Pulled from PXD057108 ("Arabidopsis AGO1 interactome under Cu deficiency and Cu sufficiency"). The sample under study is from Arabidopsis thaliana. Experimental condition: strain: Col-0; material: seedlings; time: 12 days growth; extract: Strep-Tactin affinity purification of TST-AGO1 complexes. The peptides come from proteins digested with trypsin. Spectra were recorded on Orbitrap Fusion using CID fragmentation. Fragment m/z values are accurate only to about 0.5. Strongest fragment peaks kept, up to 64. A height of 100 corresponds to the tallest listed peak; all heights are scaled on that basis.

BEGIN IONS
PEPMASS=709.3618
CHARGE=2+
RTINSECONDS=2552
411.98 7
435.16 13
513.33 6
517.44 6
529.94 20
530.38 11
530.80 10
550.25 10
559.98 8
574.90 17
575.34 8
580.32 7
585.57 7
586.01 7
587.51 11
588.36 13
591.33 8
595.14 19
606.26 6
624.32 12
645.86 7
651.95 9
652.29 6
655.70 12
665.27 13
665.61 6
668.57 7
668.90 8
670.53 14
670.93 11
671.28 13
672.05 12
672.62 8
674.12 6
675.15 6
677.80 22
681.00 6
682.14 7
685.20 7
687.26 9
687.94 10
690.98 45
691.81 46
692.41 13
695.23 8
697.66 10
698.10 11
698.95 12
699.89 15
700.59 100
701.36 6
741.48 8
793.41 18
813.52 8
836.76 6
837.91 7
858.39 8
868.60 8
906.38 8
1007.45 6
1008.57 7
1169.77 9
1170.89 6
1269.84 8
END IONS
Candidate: GLVNQLKDDMER (prob. 0.99)
Modified residues: none
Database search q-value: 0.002
Residues whose order the peaks leave open: N4-Q5, M10-R12
What each peak is:
y3	435.16
y4	550.25
y9++	574.90
y10++	624.32
y5	665.27
y11++	681.00
prec-H2O++	700.59
y6	793.41
b8	868.60
y7	906.38